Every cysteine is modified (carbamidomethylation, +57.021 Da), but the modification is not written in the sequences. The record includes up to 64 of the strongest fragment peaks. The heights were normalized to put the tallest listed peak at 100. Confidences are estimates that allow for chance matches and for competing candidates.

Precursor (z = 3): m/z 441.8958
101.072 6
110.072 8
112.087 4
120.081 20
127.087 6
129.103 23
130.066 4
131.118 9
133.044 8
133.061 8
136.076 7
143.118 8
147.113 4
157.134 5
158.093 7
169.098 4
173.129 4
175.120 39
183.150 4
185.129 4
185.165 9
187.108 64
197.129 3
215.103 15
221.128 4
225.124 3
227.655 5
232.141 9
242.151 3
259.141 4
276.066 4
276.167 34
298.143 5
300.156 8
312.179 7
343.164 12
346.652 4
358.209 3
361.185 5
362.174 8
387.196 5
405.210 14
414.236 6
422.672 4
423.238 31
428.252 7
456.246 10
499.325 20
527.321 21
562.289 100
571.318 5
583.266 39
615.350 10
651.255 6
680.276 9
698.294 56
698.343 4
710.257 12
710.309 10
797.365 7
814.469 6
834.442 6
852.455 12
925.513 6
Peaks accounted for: 175.120 = y1+ +R, 276.167 = y2+ +T, 423.238 = y3+ +F, 583.266 = y4+ +C, 698.294 = y5+ +D, 797.365 = y6+ +V, 414.236 = b4+, 527.321 = b5+ +I, 158.093 = y1-NH3+, 259.141 = y2-NH3+, 499.325 = a5+, 300.156 = internal DAI, 428.252 = internal KDAI, 112.087 = imm(R-NH3), 120.081 = imm(F), 133.044 = imm(C(cam))
What it could be:
1) VKDAIVDCFTR (near certain)
Modifications: only the fixed ones
Mass error: +0.2 ppm
Matched intensity: 39%
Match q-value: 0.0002

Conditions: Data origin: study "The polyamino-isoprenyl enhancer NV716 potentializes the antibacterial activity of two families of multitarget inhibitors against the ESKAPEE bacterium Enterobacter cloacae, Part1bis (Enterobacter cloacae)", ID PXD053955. The specimen is from Enterobacter cloacae. Sample details: strain: ATCC 23355; material: cell lysate; extract: streptavidin enrichment of click-labelled proteins. The peptides result from digestion with trypsin. The spectra were recorded on Q Exactive Plus. The peak lists were processed by MaxQuant, which moves fragments of known charge to their 1+ m/z.